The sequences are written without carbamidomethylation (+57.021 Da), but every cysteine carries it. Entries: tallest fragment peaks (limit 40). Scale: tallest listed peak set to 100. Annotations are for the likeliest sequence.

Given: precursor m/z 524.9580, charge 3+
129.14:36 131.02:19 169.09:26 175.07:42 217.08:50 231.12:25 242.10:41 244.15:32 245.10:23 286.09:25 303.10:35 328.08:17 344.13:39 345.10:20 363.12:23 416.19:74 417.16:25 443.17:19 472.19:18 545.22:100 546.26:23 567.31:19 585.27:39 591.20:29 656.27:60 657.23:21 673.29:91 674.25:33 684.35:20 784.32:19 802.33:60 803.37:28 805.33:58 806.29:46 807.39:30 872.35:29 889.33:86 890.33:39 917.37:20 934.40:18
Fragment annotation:
  175.07 y1 +R
  303.10 y2 +Q
  416.19 y3 +L
  545.22 y4 +E
  673.29 y5 +Q
  802.33 y6 +E
  889.33 y7 +S
  242.10 b2 +LK
  472.19 b4 +TE
  585.27 b5 +L
  684.35 b6 +V
  286.09 y2-17
  784.32 y6-18
  872.35 y7-17
  567.31 b5-18
  417.16 y3 iso1
  546.26 y4 iso1
  674.25 y5 iso1
  803.37 y6 iso1
  890.33 y7 iso1
Best hit: LKTELVSEQELQR (confidence 99%)
Elemental formula: C67H117N19O24 | Calculated monoisotopic mass: 1571.8519 Da | Intensity explained: 58% | Bonds covered: 10 of 12 | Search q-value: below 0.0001 | Protein: Peptidase M16-like (Tery_2773, Q110W8) | Location: 464-476 | Protein's organism: Trichodesmium erythraeum

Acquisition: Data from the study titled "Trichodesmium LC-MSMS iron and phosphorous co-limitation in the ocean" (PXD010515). The origin of the sample is Trichodesmium erythraeum IMS101. The protein sample was treated with trypsin for digestion. Spectrometer: Orbitrap Fusion. MS2 resolution: low (0.5 m/z tolerance).